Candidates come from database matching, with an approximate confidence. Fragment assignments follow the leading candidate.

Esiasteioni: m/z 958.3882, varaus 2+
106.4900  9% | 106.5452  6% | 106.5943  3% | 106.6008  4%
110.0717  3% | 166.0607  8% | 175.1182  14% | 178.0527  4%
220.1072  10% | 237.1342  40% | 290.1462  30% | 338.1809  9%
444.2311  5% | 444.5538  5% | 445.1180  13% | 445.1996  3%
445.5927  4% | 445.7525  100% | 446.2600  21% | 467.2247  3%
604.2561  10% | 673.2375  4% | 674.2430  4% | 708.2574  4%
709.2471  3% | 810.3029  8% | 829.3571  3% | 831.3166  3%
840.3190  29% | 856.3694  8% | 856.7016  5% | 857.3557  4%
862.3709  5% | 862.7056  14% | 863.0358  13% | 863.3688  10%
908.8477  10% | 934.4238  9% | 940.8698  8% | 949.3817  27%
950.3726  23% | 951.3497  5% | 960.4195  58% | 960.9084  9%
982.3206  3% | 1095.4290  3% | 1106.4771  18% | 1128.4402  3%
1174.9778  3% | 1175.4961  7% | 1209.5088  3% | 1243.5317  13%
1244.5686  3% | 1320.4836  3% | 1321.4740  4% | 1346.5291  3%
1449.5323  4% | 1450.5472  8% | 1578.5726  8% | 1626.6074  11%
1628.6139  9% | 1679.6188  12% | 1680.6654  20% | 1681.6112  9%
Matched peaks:
175.1182 y1 +R
290.1462 y2 +D
708.2574 y6
934.4238 y8 +LL
1106.4771 y10 +GD
1243.5317 y11 +H
1346.5291 y12 +C
1449.5323 y13 +C
1578.5726 y14 +E
1679.6188 y15 +T
840.3190 y15^2
908.8477 y16^2 +H
237.1342 b2 +VH
338.1809 b3 +T
467.2247 b4 +E
673.2375 b6 +CC
810.3029 b7 +H
1095.4290 b10 +GDL
1626.6074 b15
831.3166 y15-H2O^2
949.3817 precursor-H2O^2
110.0717 imm(H)
Proposed peptide: VHTECCHGDLLECADDR
Assignment confidence: secure, 99%
Molecular formula: C75H118N24O29S3; Theoretical neutral mass: 1914.7659 Da; Precursor error: -2.1 ppm; Intensity explained: 37%; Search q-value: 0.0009; Source protein: Albumin (ALB, P02768); Residues: 265-281; Taxon: Homo sapiens

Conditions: The sample was prepared from Homo sapiens. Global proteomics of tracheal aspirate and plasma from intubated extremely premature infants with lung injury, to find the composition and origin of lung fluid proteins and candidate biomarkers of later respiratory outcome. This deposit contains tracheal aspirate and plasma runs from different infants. Experimental condition: material: tracheal aspirate; clinical group: intubated premature infant with lung injury. The protease used was trypsin. Fragmentation by HCD; spectra measured on Q Exactive.